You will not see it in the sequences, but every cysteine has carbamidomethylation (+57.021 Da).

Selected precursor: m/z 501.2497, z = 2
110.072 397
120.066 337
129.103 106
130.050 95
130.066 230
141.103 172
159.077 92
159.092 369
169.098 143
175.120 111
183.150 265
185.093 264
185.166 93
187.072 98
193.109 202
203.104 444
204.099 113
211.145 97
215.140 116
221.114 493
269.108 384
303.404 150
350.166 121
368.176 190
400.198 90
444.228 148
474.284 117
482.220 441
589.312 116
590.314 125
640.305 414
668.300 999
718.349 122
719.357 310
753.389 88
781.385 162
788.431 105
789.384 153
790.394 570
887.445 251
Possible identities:
1. HMVNWITT (99%)
Chemical formula: C45H68N12O12S | Theoretical neutral mass: 1000.4800 Da | Mass error: +4.8 ppm | Explained intensity: 54% | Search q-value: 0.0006 | Species: Drosophila melanogaster
Identified fragments: 120.066 [y1]; 221.114 [y2]; 269.108 [b2]; 368.176 [b3]; 482.220 [b4]; 668.300 [b5]; 781.385 [b6]; 203.104 [y2-H2O]; 350.166 [b3-H2O]; 640.305 [a5]; 753.389 [a6]; 215.140 [IT internal]; 400.198 [VNW internal]; 110.072 [imm(H)]; 159.092 [imm(W)]

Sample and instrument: This sample is of Drosophila melanogaster origin. Proteins were cut into peptides with trypsin. Fragmentation was carried out by HCD.